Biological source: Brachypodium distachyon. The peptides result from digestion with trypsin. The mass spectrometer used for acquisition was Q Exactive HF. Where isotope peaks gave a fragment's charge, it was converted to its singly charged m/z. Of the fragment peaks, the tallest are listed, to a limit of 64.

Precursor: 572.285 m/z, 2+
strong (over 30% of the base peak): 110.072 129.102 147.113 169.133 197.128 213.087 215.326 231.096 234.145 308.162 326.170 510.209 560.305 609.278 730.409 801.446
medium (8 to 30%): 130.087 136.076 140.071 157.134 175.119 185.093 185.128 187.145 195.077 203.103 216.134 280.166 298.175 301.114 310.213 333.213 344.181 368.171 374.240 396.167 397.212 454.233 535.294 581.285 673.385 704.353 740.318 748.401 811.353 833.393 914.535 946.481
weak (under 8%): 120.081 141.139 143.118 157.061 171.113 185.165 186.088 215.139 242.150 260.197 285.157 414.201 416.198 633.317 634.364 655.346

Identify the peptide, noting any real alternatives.
(-17.03)-QFHNVMAVSK
Estimated confidence: high, 99%

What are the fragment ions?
{"y1": 147.113, "y2": 234.145, "y3": 333.213, "y5": 535.294, "y6": 634.364, "y7": 748.401, "b3": 396.167, "b4": 510.209, "b5": 609.278, "b6": 740.318, "b7": 811.353, "y1-H2O": 129.102, "y1-NH3": 130.087, "y2-H2O": 216.134, "a3": 368.171, "a5": 581.285, "internal NVMA": 416.198, "immonium H": 110.072, "immonium F": 120.081}

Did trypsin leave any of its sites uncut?
None.

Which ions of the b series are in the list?
b3, b4, b5, b6 and b7.